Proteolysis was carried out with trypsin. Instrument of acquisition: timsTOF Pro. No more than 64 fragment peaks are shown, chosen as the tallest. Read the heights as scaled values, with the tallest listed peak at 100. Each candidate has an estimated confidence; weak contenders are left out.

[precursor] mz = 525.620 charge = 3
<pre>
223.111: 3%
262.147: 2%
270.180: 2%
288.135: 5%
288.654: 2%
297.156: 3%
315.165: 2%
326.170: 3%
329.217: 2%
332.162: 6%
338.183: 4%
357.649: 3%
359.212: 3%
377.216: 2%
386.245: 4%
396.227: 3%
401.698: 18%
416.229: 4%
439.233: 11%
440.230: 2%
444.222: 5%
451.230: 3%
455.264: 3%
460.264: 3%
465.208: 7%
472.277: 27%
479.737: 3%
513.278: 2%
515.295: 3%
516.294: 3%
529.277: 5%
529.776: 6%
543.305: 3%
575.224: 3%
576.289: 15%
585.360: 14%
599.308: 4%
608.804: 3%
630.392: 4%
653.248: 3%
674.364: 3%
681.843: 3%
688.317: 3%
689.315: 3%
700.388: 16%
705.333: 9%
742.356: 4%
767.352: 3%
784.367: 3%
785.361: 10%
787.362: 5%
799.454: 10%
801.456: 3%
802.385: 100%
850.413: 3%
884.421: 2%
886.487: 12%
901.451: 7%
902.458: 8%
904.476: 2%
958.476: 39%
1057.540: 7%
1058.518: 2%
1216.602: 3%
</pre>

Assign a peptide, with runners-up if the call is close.
VLFGTVGVPEHTYR, very strong, 99%

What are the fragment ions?
338.183 is y2 +YR | 439.233 is y3 +T | 576.289 is y4 +H | 705.333 is y5 +E | 802.385 is y6 +P | 401.698 is y6^2+ | 901.451 is y7 +V | 451.230 is y7^2+ | 958.476 is y8 +G | 479.737 is y8^2+ | 1057.540 is y9 +V | 529.277 is y9^2+ | 681.843 is y12^2+ +FGT | 784.367 is y6-H2O | 785.361 is y6-NH3 | 884.421 is y7-NH3 | 599.308 is y11-H2O^2+ | 315.165 is internal GTVG | 326.170 is internal VPE | 465.208 is internal PEHT | 529.776 is y9^2+ isotope

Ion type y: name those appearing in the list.
y2, y3, y4, y5, y6, y7, y8, y9 and y12.

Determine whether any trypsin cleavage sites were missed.
None present.

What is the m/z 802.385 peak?
m/z 802.385 is identified as y6, representing the last 6 residues (PEHTYR), charge 1+.

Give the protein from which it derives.
Thy-1 membrane glycoprotein (THY1, P04216), residues 62 to 75.